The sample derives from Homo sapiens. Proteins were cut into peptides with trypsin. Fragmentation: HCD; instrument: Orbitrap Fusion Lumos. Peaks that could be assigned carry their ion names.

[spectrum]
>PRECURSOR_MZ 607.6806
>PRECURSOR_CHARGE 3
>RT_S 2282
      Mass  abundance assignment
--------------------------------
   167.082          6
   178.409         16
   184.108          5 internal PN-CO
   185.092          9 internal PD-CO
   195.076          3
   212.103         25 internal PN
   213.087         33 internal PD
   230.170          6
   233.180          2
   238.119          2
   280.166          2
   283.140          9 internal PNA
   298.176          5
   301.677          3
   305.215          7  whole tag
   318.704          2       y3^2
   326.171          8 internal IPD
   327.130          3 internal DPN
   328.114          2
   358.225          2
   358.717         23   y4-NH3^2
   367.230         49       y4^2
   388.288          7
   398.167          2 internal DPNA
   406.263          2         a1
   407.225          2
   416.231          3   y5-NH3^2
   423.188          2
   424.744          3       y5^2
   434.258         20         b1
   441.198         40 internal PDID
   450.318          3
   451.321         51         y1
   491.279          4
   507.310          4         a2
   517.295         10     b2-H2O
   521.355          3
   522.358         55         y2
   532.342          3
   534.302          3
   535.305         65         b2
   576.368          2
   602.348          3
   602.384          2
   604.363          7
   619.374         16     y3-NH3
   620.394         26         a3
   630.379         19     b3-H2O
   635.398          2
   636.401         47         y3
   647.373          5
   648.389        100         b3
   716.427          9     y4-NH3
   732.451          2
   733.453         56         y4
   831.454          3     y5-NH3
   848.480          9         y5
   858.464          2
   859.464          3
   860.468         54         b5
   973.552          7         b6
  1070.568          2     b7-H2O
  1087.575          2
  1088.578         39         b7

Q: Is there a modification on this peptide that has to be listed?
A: Yes, list a TMTpro tag on the N-terminus and a TMTpro tag on K11.

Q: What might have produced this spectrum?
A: [TMTpro]-ETIPDIDPNAK[TMTpro]
Est. probability: 99%
Not ruled out: -

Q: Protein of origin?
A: Coatomer subunit alpha (COPA, P53621), residues 783 to 793.